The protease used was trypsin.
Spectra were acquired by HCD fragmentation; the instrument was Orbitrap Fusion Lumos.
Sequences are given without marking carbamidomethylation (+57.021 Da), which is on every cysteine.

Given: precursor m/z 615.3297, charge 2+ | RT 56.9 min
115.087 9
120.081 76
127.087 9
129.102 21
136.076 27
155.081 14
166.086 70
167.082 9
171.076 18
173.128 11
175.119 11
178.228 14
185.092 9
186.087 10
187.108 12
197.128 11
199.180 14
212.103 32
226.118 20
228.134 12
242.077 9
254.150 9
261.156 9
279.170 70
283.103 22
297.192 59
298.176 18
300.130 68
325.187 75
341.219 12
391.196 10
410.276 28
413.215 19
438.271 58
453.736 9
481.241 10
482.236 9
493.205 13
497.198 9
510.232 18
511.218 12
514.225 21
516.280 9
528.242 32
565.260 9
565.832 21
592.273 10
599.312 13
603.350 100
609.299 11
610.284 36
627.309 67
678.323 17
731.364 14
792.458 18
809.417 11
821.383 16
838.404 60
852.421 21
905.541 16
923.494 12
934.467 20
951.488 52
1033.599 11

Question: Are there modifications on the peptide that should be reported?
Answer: None to report.

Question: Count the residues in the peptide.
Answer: 12 amino acid residues.

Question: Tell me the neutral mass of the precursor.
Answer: 1228.645 Da, which is the difference m/z − 1.00728 multiplied by 2.

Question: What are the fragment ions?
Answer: 166.086 is y1 +F, 279.170 is y2 +L, 603.350 is y6, 300.130 is b3 +NGQ, 413.215 is b4 +I, 528.242 is b5 +D, 627.309 is b6 +V, 838.404 is b9 +PGG, 951.488 is b10 +I, 283.103 is b3-NH3, 510.232 is b5-H2O, 511.218 is b5-NH3, 609.299 is b6-H2O, 610.284 is b6-NH3, 821.383 is b9-NH3, 934.467 is b10-NH3, 599.312 is a6, 923.494 is a10, 127.087 is internal PG-CO, 155.081 is internal PG, 186.087 is internal GQ, 197.128 is internal VP, 212.103 is internal PGG, 228.134 is internal GGI, 254.150 is internal VPG, 325.187 is internal PGGI, 341.219 is internal GGIL, 438.271 is internal PGGIL, 120.081 is Imm-F

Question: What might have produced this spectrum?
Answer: NGQIDVPGGILF
Est. probability: 99%

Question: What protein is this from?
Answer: Complement decay-accelerating factor (CD55, P08174), residues 171 to 182.